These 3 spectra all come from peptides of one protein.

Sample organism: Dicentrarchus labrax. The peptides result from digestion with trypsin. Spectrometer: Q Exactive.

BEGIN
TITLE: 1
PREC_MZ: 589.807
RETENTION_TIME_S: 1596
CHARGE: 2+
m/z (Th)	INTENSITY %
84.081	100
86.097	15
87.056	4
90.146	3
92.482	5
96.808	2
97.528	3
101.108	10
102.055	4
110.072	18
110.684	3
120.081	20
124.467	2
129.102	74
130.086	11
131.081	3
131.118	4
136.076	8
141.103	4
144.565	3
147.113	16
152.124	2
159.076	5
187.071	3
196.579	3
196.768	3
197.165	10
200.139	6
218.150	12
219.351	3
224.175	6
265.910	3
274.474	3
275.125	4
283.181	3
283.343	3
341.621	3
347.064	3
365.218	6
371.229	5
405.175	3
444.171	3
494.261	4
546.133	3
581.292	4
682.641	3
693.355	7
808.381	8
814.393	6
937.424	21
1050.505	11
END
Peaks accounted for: imm(K-NH3) 84.08, imm(L/I) 86.10, a1 101.11, imm(E) 102.06, imm(F) 120.08, y1-H2O 129.10, y1-NH3 130.09, y1 147.11, y2-H2O 200.14, y2 218.15, b2-H2O 224.18, y3 365.22, b3 371.23, QEF internal 405.18, EDAQ internal 444.17, y4 494.26, prec-NH3(2+) 581.29, y6 693.36, y7 808.38, b7 814.39, y8 937.42, y9 1050.51
Candidate: KLEDAQEFAK
Confidence: 99%
Alternative assignments: nothing close

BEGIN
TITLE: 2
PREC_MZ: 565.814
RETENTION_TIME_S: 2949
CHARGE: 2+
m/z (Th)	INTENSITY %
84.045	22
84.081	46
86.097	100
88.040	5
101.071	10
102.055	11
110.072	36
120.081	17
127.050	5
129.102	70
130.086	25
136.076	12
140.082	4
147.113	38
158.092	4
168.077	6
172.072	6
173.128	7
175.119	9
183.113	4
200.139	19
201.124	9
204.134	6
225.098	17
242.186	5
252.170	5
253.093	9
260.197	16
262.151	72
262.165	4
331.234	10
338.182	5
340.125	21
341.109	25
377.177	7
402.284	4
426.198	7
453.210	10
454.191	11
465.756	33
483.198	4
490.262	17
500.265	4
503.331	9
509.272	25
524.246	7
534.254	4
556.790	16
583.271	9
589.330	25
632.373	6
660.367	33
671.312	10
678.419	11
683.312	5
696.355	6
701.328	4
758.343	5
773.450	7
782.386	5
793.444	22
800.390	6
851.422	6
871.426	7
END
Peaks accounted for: imm(K-NH3) 84.08, imm(L/I) 86.10, imm(D) 88.04, imm(H) 110.07, imm(F) 120.08, y1-H2O 129.10, y1-NH3 130.09, y1 147.11, a2 173.13, b2-H2O 183.11, b2 201.12, SH internal 225.10, y2-H2O 242.19, HD internal 253.09, y2 260.20, y3 331.23, b3 338.18, SHD internal 340.13, b4 453.21, y8(2+) 465.76, y9-H2O(2+) 500.27, y9(2+) 509.27, y6 678.42, b6-H2O 683.31, b6 701.33, b7-H2O 782.39, y7 793.44, b7 800.39, b8 871.43
Candidate: ISHDFTVALK
Confidence: 99%
Alternative assignments: nothing close

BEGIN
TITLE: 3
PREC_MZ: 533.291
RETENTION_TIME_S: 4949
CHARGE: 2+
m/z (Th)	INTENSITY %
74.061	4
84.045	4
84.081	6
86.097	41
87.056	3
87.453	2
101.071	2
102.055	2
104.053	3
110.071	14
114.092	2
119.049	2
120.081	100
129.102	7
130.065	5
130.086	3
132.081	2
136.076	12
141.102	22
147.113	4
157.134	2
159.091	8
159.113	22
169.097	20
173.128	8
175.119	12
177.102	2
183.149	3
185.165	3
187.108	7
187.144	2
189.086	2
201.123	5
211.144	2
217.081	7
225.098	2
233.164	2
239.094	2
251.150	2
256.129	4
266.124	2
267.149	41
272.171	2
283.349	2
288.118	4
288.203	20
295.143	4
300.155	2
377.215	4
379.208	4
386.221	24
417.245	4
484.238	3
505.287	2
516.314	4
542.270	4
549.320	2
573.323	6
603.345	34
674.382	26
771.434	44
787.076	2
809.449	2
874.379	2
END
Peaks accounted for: imm(E-H2O) 84.05, imm(L/I) 86.10, imm(E) 102.06, imm(F) 120.08, PA-CO internal 141.10, SV-CO internal 159.11, PA internal 169.10, y1 175.12, SV internal 187.11, PAS internal 256.13, a2 267.15, y2 288.20, b2 295.14, y7-H2O(2+) 377.22, y7(2+) 386.22, y3 417.25, PASVE internal 484.24, y4 516.31, y5 603.35, y6 674.38, y7 771.43
Candidate: FFPASVEIR
Confidence: 99%
Alternative assignments: nothing close

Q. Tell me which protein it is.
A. Trans-1,2-dihydrobenzene-1,2-diol dehydrogenase (dhdh.2, A0A8P4K8B3).

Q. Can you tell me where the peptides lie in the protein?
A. ISHDFTVALK (13-22), KLEDAQEFAK (38-47), FFPASVEIR (128-136).

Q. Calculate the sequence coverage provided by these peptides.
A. The protein has 334 residues and they cover 29 of them (9%).